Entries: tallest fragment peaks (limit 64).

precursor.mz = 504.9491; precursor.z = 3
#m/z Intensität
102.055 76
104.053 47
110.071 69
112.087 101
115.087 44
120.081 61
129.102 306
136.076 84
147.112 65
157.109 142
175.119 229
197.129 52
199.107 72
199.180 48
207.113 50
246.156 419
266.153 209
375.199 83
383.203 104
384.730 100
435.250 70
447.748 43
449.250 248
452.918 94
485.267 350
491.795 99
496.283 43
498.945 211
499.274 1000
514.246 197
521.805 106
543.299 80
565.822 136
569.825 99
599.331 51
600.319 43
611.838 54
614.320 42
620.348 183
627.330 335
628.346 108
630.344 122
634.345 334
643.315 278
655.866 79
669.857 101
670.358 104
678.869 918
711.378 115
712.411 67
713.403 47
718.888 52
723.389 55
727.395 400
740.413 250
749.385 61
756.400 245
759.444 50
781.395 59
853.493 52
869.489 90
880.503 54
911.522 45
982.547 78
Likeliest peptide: RPEMLLLEREAR (0.99)
Modifications: none
Monoisotopic mass: 1511.8242 Da
Precursor mass error: +0.8 ppm
Intensity explained: 65%
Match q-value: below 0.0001
Order not shown by the fragments: none
Ions assigned:
- y1, 175.119
- y2, 246.156
- y3, 375.199
- y4 2+, 266.153
- y9 2+, 565.822
- y10 2+, 630.344
- y11 2+, 678.869
- y11 3+, 452.918
- b3, 383.203
- b4, 514.246
- b5, 627.330
- b6, 740.413
- b7, 853.493
- b8, 982.547
- b9 2+, 569.825
- b10 2+, 634.345
- b11 2+, 669.857
- y1-H2O, 157.109
- y5-NH3, 643.315
- y6-NH3, 756.400
- y7-NH3, 869.489
- y7-NH3 2+, 435.250
- y11-NH3 2+, 670.358
- b6-NH3, 723.389
- a5, 599.331
- parent-H2O 3+, 498.945
- parent-NH3 3+, 499.274
- immonium E, 102.055
- immonium M, 104.053
- immonium R-NH3, 112.087

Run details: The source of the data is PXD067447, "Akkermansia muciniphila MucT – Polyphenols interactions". Organism(s): Akkermansia muciniphila ATCC BAA-835. The sample: strain: MucT (ATCC BAA-835); material: cells; medium: basal medium; treatment: vehicle control; time: 21 h. Enzyme used for proteolysis: trypsin. The fragmentation method was HCD, and the measurements were made on Orbitrap Exploris 480.